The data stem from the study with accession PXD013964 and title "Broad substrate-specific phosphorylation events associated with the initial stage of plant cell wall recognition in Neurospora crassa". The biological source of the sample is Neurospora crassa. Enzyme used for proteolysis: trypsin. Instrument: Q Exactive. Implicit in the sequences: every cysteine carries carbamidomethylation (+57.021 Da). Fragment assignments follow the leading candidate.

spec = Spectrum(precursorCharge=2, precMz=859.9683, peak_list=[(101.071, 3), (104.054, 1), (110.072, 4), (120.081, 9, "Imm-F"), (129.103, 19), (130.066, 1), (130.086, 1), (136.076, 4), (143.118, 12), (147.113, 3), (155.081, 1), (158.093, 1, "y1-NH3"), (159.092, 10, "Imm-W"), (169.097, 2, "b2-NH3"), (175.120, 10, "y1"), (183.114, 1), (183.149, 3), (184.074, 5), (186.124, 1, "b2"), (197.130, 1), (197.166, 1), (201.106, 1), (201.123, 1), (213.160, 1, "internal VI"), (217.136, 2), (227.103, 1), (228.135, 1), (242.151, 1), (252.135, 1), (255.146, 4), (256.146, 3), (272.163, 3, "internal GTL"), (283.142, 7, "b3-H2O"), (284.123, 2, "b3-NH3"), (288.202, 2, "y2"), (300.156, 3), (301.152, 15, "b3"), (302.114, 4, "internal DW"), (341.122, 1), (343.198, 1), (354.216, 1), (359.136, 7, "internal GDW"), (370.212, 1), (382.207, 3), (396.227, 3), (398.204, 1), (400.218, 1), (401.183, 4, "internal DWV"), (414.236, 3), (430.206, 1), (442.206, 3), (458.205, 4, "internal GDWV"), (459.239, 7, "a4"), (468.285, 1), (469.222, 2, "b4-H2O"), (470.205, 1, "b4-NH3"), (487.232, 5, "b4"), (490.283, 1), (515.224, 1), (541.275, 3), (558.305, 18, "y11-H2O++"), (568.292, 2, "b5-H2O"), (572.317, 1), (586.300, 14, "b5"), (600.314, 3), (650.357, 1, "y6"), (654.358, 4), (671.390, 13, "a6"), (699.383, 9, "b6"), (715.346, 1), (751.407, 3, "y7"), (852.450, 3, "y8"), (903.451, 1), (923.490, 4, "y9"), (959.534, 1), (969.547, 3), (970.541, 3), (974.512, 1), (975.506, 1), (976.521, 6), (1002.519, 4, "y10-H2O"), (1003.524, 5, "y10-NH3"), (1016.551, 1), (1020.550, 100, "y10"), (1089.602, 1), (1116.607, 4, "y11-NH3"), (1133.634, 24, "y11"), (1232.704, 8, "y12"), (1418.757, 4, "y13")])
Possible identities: {"KGDWVIPATTGFGTLR": 0.99}
Modified residues: none
Formula: C79H123N21O22
Precursor error: +4.0 ppm
Explained intensity: 70%
Backbone bonds with an ion: 11 of 15
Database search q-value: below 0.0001
From protein: enoyl-[acyl-carrier-protein] reductase (NCU00655, V5IR42)
Position in protein: 147-162
Protein's organism: Neurospora crassa
Precursor neutral mass: 1717.922 Da